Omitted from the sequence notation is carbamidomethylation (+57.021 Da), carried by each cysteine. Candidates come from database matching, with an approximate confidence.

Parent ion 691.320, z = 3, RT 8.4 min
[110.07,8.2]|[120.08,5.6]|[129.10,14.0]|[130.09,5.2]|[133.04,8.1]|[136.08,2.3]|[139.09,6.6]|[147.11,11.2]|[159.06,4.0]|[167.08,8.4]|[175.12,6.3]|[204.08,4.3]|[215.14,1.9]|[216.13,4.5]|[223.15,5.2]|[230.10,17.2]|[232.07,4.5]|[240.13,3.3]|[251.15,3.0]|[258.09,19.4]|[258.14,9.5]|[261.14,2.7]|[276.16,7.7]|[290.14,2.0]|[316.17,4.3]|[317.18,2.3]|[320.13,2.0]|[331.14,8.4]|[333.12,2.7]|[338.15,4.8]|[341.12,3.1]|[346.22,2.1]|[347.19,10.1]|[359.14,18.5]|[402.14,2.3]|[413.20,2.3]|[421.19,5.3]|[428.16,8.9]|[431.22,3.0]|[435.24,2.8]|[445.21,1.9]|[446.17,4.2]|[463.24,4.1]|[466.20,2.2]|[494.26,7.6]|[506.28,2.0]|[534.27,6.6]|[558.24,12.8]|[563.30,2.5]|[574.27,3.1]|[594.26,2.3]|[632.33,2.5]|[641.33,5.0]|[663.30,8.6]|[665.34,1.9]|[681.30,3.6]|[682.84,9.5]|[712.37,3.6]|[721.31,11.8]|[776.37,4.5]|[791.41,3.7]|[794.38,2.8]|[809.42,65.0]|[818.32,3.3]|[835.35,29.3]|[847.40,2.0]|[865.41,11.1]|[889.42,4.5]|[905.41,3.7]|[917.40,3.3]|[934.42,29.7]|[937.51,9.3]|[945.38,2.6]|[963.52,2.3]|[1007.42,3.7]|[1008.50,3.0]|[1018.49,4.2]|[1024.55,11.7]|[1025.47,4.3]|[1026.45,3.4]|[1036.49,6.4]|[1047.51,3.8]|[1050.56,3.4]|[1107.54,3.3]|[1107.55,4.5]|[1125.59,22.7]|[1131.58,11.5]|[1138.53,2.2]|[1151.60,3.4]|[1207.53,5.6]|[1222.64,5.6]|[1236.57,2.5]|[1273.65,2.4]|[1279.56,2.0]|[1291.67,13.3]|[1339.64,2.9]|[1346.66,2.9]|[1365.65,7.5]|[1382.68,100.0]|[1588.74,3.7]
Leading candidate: EAHQQSLACIVNYHMDR
Chance of being right: 99%
Mods: only the fixed ones
Calculated mass: 2070.9364 Da
Bond coverage: 14 of 16
Precursor neutral mass: 2070.938 Da
Order not fixed by the main ion series: E1-H3
Identified fragments:
| m/z | ion |
|---|---|
| 110.07 | imm(H) |
| 133.04 | imm(C(cam)) |
| 136.08 | imm(Y) |
| 175.12 | y1 |
| 290.14 | y2 |
| 320.13 | b3-H2O |
| 338.15 | b3 |
| 421.19 | y3 |
| 466.20 | b4 |
| 558.24 | y4 |
| 594.26 | b5 |
| 681.30 | b6 |
| 721.31 | y5 |
| 776.37 | b7-H2O |
| 794.38 | b7 |
| 818.32 | y6-NH3 |
| 835.35 | y6 |
| 847.40 | b8-H2O |
| 865.41 | b8 |
| 917.40 | y7-NH3 |
| 934.42 | y7 |
| 1007.42 | b9-H2O |
| 1047.51 | y8 |
| 1138.53 | b10 |
| 1207.53 | y9 |
| 1588.74 | y13-H2O |

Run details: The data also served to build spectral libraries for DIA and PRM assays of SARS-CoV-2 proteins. The sample was digested using trypsin. Instrument | Orbitrap Fusion Lumos.